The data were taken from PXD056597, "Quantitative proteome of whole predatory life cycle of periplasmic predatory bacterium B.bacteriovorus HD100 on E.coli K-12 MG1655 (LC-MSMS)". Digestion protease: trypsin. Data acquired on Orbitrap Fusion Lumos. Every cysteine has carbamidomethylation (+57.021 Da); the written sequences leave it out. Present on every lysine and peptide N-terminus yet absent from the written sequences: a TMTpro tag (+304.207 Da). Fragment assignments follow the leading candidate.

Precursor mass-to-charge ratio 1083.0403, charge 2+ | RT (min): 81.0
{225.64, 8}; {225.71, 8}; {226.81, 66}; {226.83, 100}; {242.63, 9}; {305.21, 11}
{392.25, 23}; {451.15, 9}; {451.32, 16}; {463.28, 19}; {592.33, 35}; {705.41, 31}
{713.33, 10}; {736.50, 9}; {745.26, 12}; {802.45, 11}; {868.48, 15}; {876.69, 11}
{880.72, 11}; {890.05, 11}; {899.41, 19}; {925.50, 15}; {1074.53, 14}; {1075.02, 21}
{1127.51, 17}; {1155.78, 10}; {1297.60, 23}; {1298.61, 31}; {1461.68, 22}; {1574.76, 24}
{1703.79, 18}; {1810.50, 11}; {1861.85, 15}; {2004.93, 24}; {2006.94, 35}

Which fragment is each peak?
y6 = 713.33 | y7 = 899.41 | y9 = 1127.51 | y11 = 1297.60 | b1 = 392.25 | b2 = 463.28 | b3 = 592.33 | b4 = 705.41 | b6 = 925.50 | prec-17^2 = 1074.53 | tag ion = 305.21 | y11 13C = 1298.61

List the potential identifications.
- SAELYGINNWGNGYFR (confidence 99%)